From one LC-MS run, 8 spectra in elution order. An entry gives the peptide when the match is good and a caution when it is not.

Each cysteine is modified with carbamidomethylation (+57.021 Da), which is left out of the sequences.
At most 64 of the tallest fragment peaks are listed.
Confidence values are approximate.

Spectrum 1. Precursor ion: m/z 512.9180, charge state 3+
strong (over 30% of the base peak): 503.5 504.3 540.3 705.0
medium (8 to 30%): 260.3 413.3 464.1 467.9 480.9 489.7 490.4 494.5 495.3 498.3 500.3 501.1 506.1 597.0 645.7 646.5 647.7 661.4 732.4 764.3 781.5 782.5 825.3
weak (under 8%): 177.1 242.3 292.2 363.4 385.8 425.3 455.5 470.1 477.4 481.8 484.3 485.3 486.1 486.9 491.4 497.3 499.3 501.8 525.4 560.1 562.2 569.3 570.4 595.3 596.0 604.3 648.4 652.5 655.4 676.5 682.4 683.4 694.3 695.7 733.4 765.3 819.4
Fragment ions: 425.3 y(3) | 562.2 y(4) | 540.3 y(8)²⁺ | 597.0 y(9)²⁺ | 661.4 y(10)²⁺ | 705.0 y(11)²⁺
Candidate: KSEIPQEYHYSR (0.90)
Calculated monoisotopic mass: 1535.7369 Da | Matched intensity: 15% | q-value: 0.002

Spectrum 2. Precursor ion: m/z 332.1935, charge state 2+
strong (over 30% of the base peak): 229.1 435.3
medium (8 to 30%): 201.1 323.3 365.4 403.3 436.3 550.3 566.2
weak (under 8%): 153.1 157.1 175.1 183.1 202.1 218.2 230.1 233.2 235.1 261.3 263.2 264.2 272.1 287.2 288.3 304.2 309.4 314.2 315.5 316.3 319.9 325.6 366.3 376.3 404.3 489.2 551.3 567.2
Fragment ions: nothing assigned
Candidate: unidentified

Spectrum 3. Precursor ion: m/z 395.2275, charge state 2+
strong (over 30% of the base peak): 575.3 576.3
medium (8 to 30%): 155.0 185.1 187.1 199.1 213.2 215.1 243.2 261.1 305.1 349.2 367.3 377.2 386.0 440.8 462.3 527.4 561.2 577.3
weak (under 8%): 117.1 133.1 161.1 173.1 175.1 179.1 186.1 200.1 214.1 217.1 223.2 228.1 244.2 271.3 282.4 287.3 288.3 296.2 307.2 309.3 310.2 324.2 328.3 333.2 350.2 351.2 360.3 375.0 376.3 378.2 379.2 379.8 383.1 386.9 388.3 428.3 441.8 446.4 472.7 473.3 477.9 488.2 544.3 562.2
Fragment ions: nothing assigned
Candidate: none found

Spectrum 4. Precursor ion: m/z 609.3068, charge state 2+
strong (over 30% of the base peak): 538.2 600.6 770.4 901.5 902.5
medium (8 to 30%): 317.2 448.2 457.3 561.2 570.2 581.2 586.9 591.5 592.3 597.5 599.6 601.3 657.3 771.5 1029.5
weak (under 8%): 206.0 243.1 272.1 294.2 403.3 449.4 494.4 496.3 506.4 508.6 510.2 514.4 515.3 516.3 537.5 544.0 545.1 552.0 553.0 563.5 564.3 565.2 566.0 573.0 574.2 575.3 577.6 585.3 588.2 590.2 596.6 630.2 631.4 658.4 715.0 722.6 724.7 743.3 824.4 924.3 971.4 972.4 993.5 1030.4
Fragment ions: nothing assigned
Candidate: unknown

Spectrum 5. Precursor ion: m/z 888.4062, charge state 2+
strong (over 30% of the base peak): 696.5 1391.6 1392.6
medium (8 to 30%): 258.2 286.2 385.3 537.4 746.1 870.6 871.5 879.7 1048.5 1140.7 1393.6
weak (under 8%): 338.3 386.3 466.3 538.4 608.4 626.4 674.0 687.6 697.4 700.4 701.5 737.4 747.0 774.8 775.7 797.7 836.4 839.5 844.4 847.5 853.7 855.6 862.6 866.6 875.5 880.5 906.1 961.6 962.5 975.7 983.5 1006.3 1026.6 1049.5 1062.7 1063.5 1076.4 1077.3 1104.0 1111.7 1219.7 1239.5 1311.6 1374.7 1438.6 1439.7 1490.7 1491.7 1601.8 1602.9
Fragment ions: nothing assigned
Candidate: not identified

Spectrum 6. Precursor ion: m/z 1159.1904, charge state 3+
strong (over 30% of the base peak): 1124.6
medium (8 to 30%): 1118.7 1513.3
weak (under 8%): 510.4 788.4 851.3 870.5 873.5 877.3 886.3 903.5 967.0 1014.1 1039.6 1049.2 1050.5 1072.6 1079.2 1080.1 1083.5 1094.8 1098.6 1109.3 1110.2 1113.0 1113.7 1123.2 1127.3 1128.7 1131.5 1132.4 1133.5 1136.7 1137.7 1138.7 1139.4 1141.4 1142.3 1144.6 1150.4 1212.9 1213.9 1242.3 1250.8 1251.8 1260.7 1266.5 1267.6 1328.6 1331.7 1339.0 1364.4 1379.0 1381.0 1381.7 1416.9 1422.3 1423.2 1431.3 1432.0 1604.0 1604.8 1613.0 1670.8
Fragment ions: nothing assigned
Candidate: no peptide assigned

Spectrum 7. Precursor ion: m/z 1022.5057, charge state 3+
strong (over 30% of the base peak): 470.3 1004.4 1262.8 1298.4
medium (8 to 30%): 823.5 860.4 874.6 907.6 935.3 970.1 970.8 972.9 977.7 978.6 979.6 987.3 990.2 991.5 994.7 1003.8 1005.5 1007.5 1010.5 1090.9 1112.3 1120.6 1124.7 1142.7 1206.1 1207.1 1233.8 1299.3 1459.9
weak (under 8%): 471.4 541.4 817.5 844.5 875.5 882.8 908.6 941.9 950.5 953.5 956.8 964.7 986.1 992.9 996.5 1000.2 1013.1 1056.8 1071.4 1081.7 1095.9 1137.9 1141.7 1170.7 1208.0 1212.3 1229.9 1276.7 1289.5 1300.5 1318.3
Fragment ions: nothing assigned
Candidate: unassigned

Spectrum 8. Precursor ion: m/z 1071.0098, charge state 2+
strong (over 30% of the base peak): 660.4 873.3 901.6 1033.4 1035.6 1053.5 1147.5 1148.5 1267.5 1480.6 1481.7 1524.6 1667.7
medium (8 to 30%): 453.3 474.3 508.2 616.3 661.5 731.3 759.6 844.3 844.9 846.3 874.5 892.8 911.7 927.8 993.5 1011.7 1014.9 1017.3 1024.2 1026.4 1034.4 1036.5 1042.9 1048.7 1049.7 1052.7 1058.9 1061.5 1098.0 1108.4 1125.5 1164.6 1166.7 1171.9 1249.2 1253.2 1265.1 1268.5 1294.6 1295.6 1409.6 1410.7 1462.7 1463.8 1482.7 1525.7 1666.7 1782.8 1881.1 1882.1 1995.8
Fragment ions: nothing assigned
Candidate: no confident match

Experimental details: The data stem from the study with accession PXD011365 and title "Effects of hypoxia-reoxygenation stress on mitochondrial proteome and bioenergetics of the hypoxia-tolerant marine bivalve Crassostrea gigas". The biological source of the sample is Magallana gigas. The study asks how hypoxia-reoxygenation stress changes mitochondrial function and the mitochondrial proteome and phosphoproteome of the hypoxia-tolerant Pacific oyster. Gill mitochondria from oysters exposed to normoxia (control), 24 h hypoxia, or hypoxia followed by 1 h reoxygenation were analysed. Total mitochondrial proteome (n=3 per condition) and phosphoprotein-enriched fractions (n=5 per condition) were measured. Conditions of this sample: material: gill mitochondria; extract: phosphoprotein-enriched mitochondrial proteins. The digestion used trypsin. Fragmentation: CID. Fragments were measured at unit resolution, so match them within 0.5 m/z.